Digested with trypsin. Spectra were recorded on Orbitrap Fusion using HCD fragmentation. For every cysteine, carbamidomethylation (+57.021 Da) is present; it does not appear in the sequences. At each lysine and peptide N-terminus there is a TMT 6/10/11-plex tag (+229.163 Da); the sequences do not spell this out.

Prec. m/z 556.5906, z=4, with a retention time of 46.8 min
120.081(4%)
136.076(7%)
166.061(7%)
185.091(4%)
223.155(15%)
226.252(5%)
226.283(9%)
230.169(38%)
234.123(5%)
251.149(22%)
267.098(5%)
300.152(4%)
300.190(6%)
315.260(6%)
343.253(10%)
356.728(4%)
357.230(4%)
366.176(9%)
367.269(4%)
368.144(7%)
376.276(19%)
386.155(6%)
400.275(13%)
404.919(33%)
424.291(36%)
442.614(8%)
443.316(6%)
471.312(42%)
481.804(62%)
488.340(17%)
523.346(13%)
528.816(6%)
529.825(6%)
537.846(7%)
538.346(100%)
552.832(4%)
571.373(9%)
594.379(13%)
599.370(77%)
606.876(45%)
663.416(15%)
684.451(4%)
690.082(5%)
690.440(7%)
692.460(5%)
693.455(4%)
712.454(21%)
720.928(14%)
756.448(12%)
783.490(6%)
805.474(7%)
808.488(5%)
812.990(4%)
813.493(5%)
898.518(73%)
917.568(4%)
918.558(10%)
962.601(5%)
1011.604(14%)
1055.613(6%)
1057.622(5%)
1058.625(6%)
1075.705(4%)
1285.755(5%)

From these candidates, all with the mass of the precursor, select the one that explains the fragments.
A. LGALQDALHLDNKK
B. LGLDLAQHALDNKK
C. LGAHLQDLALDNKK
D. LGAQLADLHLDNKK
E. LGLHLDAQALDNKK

D

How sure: almost certain, 99%
Identified fragments: 223.155 (internal LH-CO), 230.169 (whole tag), 251.149 (internal LH), 315.260 (a1), 343.253 (b1), 366.176 (internal DLH), 367.269 (y2^2), 376.276 (y1), 400.275 (b2), 404.919 (y6^3), 424.291 (y3^2), 442.614 (y7^3), 443.316 (a3), 471.312 (b3), 481.804 (y4^2), 538.346 (y5^2), 571.373 (a4), 599.370 (b4), 606.876 (y6^2), 663.416 (y7^2), 712.454 (b5), 720.928 (y8^2), 756.448 (y9^2), 783.490 (b6), 812.990 (y10^2), 813.493 (y10^2+i), 898.518 (b7), 962.601 (y4), 1011.604 (b8)